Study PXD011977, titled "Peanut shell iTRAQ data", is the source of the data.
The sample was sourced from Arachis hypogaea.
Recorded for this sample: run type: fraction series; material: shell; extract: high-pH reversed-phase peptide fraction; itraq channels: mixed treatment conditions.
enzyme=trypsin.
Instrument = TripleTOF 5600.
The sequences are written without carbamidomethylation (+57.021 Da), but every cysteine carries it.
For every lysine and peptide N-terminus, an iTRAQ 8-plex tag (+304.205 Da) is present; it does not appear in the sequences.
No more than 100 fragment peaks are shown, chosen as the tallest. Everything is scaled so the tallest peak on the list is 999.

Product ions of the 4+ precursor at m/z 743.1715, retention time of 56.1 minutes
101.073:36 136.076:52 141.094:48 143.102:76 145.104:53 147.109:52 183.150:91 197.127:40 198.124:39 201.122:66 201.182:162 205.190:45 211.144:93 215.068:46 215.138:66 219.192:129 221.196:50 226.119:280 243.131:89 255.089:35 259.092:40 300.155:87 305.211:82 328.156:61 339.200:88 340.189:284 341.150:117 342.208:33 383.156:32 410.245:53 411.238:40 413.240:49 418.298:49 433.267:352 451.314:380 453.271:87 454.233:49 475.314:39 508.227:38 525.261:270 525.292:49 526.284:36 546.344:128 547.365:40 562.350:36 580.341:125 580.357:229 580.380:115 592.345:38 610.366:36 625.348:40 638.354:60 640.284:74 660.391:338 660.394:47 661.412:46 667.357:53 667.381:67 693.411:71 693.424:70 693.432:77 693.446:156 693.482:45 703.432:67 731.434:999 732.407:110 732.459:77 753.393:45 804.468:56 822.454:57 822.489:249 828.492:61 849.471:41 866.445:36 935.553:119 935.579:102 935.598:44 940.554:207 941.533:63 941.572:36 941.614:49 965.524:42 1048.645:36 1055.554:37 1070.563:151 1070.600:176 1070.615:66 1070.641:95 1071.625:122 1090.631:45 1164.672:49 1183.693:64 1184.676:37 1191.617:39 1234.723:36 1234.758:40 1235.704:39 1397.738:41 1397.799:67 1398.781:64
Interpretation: QLNAPLELVDPQIADIIELEK (prob. 0.99)
Modifications: only the fixed ones
Formula: C120[13C]14H225N31[15N]2O41
Precursor error: -12.7 ppm
Cleavages seen: 16 of 20
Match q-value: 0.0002
Organism: Arachis hypogaea
Measured neutral mass: 2968.657 Da
Stretches of unproven order: V9-D10, P11-I13, A14-D15
Explained peaks:
451.314,y(1)
580.357,y(2)
693.446,y(3)
822.489,y(4)
935.579,y(5)
1048.645,y(6)
1234.723,y(8)
1071.625,y(16)++
433.267,b(1)
546.344,b(2)
660.394,b(3)
731.434,b(4)
828.492,b(5)
941.572,b(6)
1070.615,b(7)
1183.693,b(8)
1397.799,b(10)
562.350,y(2)-H2O
804.468,y(4)-H2O
941.533,y(14)-H2O++
300.155,internal-IAD
339.200,internal-PQI
340.189,internal-PLE
413.240,internal-IADI
453.271,internal-PLEL
638.354,internal-PQIADI
305.211,intact tag